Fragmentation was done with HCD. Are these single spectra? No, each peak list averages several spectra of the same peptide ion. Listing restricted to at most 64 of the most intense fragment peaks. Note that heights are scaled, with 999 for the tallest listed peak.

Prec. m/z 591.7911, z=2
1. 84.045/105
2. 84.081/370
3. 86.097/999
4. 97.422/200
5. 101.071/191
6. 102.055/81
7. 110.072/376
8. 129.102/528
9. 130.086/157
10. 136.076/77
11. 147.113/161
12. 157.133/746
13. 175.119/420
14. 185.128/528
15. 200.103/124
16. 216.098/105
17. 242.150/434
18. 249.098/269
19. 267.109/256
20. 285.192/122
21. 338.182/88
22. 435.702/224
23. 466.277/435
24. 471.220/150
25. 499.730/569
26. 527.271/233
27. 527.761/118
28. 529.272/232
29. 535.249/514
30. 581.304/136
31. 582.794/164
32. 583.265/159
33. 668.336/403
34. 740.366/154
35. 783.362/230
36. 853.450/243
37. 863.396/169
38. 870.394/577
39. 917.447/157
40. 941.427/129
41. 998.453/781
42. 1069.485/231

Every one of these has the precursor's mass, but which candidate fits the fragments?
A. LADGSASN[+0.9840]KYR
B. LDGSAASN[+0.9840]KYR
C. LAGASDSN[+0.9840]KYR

Answer: C
b and y ions matched: 10 for A, 7 for B and 16 for C.

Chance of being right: 0.99
Fragment matches:
84.081,imm(K-NH3)
86.097,imm(L/I)
136.076,imm(Y)
157.133,a2
175.119,y1
185.128,b2
200.103,AGA internal
216.098,GAS internal
242.150,b3
338.182,y2
435.702,y7 2+
466.277,y3
471.220,y8 2+
499.730,y9 2+
535.249,y10 2+
581.304,y4
668.336,y5
783.362,y6
870.394,y7
941.427,y8
998.453,y9
1069.485,y10